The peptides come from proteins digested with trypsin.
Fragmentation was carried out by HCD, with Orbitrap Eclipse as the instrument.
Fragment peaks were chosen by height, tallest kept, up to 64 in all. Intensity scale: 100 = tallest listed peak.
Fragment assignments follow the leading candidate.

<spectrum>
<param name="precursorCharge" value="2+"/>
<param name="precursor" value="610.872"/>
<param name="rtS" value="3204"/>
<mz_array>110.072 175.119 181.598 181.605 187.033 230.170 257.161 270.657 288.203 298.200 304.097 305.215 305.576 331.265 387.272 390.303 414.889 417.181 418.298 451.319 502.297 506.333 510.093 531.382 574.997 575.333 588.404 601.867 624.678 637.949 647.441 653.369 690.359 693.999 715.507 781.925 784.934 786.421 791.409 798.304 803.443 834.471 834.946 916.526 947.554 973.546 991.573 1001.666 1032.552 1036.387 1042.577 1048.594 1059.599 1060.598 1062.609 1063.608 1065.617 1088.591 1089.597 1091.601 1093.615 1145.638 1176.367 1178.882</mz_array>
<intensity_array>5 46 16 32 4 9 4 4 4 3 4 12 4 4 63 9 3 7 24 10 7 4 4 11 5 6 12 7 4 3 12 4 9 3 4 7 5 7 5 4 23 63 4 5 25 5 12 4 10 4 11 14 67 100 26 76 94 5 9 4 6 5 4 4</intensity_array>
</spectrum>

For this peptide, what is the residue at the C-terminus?
R, that is, arginine.

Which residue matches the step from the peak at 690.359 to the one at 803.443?
A residue mass of 113.084, that of leucine or isoleucine (L/I), matches the observed gap of 113.084.

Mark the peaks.
175.119 [y1 +R], 387.272 [y3 +LV], 502.297 [y4 +D], 690.359 [y6 +GM], 803.443 [y7 +L], 418.298 [b1 +(tmtpro)-L], 531.382 [b2 +L], 588.404 [b3 +G], 834.471 [b5 +MD], 947.554 [b6 +L], 257.161 [y2-NH3], 786.421 [y7-NH3], 390.303 [a1], 601.867 [precursor-H2O^2+], 304.097 [int GMD], 417.181 [int LGMD], 305.215 [tag ion]

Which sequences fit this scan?
(tmtpro)-LLGMDLVR
Conf.: 0.99
Also possible: none close

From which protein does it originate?
Secernin-1 (Scrn1, Q9CZC8), residues 107 to 114 (other genes whose proteins hold it: 1).

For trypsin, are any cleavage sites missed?
No, none.

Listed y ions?
y1, y3, y4, y6 and y7.